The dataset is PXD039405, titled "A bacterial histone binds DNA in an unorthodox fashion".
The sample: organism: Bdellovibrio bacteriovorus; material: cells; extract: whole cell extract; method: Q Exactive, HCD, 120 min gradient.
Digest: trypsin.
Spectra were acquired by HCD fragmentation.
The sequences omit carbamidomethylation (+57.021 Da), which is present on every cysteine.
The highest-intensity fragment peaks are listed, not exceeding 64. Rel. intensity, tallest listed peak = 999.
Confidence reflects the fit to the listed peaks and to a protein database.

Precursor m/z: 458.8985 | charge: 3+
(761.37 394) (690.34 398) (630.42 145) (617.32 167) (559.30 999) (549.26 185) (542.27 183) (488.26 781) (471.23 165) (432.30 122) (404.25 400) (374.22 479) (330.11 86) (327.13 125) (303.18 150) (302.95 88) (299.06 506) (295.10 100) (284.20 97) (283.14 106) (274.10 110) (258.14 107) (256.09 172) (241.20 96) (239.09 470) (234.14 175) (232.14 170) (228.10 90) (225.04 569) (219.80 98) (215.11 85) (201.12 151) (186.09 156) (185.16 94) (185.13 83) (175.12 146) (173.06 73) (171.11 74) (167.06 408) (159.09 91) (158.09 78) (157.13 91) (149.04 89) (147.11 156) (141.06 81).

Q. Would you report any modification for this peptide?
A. None.

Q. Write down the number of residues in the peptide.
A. Its length is 15 residues.

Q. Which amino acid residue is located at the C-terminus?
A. Arginine (R)

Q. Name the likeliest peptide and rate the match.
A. DGTALGVAMANAAGR, firm

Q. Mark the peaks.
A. 158.09 = y1-NH3, 171.11 = internal-LG, 173.06 = b2, 175.12 = y1, 186.09 = internal-AN, 215.11 = y2-NH3, 232.14 = y2, 256.09 = b3-H2O, 274.10 = b3, 303.18 = y3, 327.13 = b4-H2O, 374.22 = y4, 471.23 = y5-NH3, 488.26 = y5, 542.27 = y6-NH3, 559.30 = y6, 690.34 = y7, 761.37 = y8

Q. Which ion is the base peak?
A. m/z 559.30 is assigned as y6, that is, the last 6 residues (ANAAGR), charge 1+.

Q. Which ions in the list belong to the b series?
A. b2 and b3.

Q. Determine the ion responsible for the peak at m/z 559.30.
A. That's y6 at m/z 559.30, in other words the last 6 residues (ANAAGR), charge 1+.

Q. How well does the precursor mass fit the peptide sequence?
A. Against the calculated m/z of 458.8980, the error is +1.1 ppm.